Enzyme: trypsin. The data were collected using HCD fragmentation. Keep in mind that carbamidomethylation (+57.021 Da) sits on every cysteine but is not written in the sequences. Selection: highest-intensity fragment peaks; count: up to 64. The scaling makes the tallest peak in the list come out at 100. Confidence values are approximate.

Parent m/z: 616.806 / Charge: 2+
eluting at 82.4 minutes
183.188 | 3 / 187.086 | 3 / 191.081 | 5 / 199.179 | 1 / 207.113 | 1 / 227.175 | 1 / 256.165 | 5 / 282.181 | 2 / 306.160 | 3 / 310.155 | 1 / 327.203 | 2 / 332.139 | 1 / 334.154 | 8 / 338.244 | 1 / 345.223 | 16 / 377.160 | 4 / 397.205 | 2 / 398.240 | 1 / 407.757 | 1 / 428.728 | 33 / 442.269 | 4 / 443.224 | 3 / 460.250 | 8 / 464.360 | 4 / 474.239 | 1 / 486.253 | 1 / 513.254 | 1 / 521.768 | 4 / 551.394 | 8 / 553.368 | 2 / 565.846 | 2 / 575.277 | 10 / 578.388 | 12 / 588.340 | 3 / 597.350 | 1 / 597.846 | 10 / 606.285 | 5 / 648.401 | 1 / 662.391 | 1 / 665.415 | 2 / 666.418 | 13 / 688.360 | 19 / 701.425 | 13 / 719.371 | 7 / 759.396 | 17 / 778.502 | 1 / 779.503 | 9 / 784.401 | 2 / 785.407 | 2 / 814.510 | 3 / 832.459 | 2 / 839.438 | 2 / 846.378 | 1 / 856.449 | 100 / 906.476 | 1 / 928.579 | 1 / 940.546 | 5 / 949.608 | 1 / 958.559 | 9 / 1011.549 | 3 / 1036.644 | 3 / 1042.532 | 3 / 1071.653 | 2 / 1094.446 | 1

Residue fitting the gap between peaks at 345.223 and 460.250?
gap=115.027; residue=aspartate (D); residue mass=115.027

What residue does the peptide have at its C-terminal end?
R = arginine.

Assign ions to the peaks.
y8 = 856.449, y8^2+ = 428.728, y6 = 688.360, y7 = 759.396, y3 = 345.223, y5 = 575.277, y4 = 460.250, b1 = 191.081, b2 = 377.160, y9^2+ = 521.768, y9 = 1042.532, y4-NH3 = 443.224, int PAI = 282.181, int PAID = 397.205, y9-NH3^2+ = 513.254

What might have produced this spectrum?
(carb)-FWPAIDDGLR 0.99

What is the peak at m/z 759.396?
Ion y7 is the peak at m/z 759.396: the last 7 residues (AIDDGLR), charge 1+.

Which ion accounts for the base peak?
At m/z 856.449 the ion is y8, which denotes the last 8 residues (PAIDDGLR), charge 1+.

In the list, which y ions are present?
y3, y4, y5, y6, y7, y8 and y9.

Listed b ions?
b1 and b2.